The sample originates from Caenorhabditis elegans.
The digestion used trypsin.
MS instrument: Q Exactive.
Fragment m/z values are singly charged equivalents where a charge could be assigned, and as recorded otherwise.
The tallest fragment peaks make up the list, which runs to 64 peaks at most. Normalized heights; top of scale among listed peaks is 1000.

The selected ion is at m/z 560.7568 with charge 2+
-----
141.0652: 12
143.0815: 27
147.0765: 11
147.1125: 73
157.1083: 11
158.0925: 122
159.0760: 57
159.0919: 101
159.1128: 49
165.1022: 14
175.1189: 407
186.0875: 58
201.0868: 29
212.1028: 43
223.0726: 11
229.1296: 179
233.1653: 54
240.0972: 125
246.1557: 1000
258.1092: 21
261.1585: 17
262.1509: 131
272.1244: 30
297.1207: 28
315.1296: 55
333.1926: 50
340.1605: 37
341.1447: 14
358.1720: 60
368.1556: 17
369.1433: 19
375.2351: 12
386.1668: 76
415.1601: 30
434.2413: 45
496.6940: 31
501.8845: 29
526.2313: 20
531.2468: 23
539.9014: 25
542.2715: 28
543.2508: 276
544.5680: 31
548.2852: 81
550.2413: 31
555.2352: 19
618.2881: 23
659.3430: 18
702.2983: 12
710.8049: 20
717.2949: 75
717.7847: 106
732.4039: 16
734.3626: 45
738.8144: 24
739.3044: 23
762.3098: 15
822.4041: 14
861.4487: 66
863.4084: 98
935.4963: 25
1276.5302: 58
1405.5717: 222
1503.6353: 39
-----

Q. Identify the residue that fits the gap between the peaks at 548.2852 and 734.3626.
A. The match is tryptophan (W): gap 186.0774, residue mass 186.0793.

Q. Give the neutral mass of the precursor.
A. Taking the proton mass 1.00728 off the m/z and then multiplying by 2 gives 1119.499 Da.

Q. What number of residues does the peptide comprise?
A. 8 residues.

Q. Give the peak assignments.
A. 147.1125 y1 +K, 333.1926 y2 +W, 434.2413 y3 +T, 548.2852 y4 +N, 734.3626 y5 +W, 863.4084 y6 +E, 258.1092 b2 +EQ, 240.0972 b2-H2O, 369.1433 b3-H2O, 159.0919 immonium W

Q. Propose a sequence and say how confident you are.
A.
  EQEWNTWK [very strong]

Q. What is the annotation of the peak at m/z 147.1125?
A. The identity of the m/z 147.1125 peak is y1: the last residue (K), charge 1+.

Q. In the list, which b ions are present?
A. b2.

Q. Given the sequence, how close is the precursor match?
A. The calculated m/z comes out at 560.7565, for an error of +0.5 ppm.

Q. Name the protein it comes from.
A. Death domain-containing protein (thoc-1, Q9N5E3), residues 379 to 386.